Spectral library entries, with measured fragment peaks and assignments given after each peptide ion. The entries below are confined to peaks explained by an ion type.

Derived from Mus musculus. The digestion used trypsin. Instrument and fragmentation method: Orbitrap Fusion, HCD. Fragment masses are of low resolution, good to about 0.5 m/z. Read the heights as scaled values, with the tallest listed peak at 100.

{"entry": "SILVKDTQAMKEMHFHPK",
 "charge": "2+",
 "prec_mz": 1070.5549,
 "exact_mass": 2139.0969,
 "ions": {"129.2": [29, "y1-H2O"],"147.1": [11, "y1"],"173.1": [20, "a2"],"201.1": [47, "b2"],"244.2": [29, "y2"],"314.1": [85, "b3"],"381.3": [29, "y3"],"413.3": [20, "b4"],"528.4": [11, "y4"],"656.4": [23, "b6"],"665.4": [22, "y5"],"742.8": [19, "y12++"],"885.6": [51, "b8"],"886.5": [33, "b8 isotope"],"913.9": [28, "y15++"],"949.1": [100, "b16++"],"970.6": [29, "y16++"],"1053.4": [18, "y8"],"1061.7": [45, "p-H2O++"],"1184.5": [33, "y9"],"1255.6": [23, "y10"],"1366.7": [15, "y11-NH3"],"1383.7": [11, "y11"],"1484.6": [29, "y12"],"1485.7": [12, "y12 isotope"],"1599.6": [32, "y13"],"1600.7": [16, "y13 isotope"],"1727.7": [15, "y14"],"1728.7": [10, "y14 isotope"],"1759.8": [12, "b15"]}}
Est. probability: 0.99

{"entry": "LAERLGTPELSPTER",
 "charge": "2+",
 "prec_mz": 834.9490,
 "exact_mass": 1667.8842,
 "ions": {"175.1": [48, "y1"],"296.2": [80, "b3-H2O"],"470.3": [10, "b4"],"485.3": [14, "y4-NH3"],"589.4": [9, "y5"],"741.5": [11, "b7"],"826.1": [100, "p-H2O++"],"928.4": [25, "y8"],"967.5": [15, "b9"],"968.4": [9, "b9 isotope"],"1086.5": [16, "y10"],"1167.6": [17, "b11"],"1199.6": [16, "y11"],"1494.8": [11, "b14"]}}
Est. probability: 0.99

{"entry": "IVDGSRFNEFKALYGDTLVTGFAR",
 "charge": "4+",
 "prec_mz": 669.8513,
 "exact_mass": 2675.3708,
 "ions": {"175.1": [16, "y1"],"185.0": [43, "a2"],"213.1": [20, "b2"],"276.2": [7, "y5++"],"300.1": [6, "a3"],"328.2": [5, "b3"],"393.3": [7, "y3"],"445.2": [5, "b8++"],"450.2": [47, "y4"],"451.1": [11, "y4 isotope"],"551.2": [100, "y5"],"552.2": [29, "y5 isotope"],"650.3": [56, "y6"],"651.3": [16, "y6 isotope"],"763.4": [14, "y7"],"822.2": [14, "y22+++"],"855.2": [9, "y23+++"],"907.0": [23, "b16++"],"948.5": [33, "b17-H2O++"],"957.5": [29, "b17++"],"1014.0": [14, "b18++"],"1018.5": [11, "b9"],"1036.6": [10, "y10"],"1165.5": [12, "b10"],"1166.5": [11, "b10 isotope"],"1182.5": [7, "y11-NH3"],"1199.5": [5, "y11"],"1293.6": [4, "b11"]}}
Est. probability: 0.99

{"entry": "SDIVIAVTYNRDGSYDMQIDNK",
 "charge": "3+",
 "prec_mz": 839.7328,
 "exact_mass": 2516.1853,
 "ions": {"129.1": [64, "y1-H2O"],"136.2": [71, "imm. Y"],"147.1": [35, "y1"],"244.2": [24, "y2-NH3"],"261.1": [61, "y2"],"316.1": [80, "b3"],"376.2": [28, "y3"],"387.2": [27, "a4"],"415.2": [61, "b4"],"500.3": [18, "a5"],"599.2": [23, "b6 or y5-H2O"],"617.4": [17, "y5"],"665.3": [19, "b12-H2O++"],"748.4": [25, "y6"],"778.3": [33, "y13++"],"860.0": [37, "y14++"],"910.4": [46, "y15++"],"960.1": [83, "y16++"],"995.6": [94, "y17++"],"1052.0": [100, "y18++"],"1101.7": [74, "y19++"],"1215.7": [17, "y21++"]}}
Est. probability: 0.99